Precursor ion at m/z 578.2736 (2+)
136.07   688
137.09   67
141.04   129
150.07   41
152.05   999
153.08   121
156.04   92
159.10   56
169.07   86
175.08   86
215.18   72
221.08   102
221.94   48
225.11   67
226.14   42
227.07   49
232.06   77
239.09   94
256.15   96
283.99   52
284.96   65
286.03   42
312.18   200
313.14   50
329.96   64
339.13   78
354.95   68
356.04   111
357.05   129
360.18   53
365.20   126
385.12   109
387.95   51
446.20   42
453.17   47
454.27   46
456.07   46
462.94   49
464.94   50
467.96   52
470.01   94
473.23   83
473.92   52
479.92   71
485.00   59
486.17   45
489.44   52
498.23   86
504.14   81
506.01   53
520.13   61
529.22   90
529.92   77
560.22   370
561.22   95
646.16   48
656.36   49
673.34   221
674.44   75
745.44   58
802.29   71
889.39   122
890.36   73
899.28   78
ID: S[Phospho]VSELSLQGR, high
Modified residues: phosphorylation on S1
Elemental formula: C44H79N14O20P
Matched intensity: 28%
Backbone bonds with an ion: 7 of 9
Protein match: Ras-interacting protein 1 (Rasip1, Q3U0S6)
Location: 320-329
Protein's organism: Mus musculus
Peak assignments:
| m/z | ion |
|---|---|
| 169.07 | b2-H3PO4 |
| 175.08 | y1 |
| 232.06 | y2 |
| 239.09 | a2 |
| 256.15 | b3-H3PO4 |
| 360.18 | y3 |
| 385.12 | b4-H3PO4 |
| 473.23 | y4 |
| 498.23 | b5-H3PO4 |
| 529.22 | precursor-H3PO4^2+ |
| 560.22 | y5 |
| 561.22 | y5 13C |
| 656.36 | y6-NH3 |
| 673.34 | y6 |
| 674.44 | y6 13C |
| 889.39 | y8 |
| 890.36 | y8 13C |

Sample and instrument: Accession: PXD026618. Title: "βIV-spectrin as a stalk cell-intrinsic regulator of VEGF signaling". The sample originates from Mus musculus. Conditions of this sample: material: endothelial cells; extract: phosphopeptide enrichment, TiO2. Instrument used: Orbitrap Fusion Lumos. Fragments were measured at unit resolution, so match them within 0.5 m/z.